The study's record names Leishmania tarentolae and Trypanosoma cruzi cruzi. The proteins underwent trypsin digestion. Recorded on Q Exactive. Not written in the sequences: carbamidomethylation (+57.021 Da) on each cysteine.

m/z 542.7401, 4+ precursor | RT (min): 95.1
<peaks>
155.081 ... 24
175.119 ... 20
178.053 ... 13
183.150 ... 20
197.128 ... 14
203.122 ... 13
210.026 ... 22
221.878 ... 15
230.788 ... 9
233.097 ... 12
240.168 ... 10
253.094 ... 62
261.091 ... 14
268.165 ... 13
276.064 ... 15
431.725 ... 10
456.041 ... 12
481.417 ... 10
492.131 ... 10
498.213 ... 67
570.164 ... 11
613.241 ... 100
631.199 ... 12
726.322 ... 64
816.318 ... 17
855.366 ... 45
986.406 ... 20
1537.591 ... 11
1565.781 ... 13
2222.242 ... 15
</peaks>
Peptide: DHCM[Oxidation]AGKGPIVMELDCYR - high
Elemental formula: C89H142N26O29S4 | Theoretical neutral mass: 2166.9319 Da | Bond coverage: 9 of 17 | Organism: Leishmania tarentolae | Order not fixed by the main ion series: D1-H2, C3-A5, G6-K7, G8-V11, C16-Y17
Peak identities:
613.241  y4
498.213  y3
726.322  y5
253.094  b2
855.366  y6
155.081  internal-GP
175.119  y1
986.406  y7
816.318  b7
276.064  internal-DC
261.091  internal-ME
268.165  internal-GPI
631.199  b5
233.097  internal-ME-CO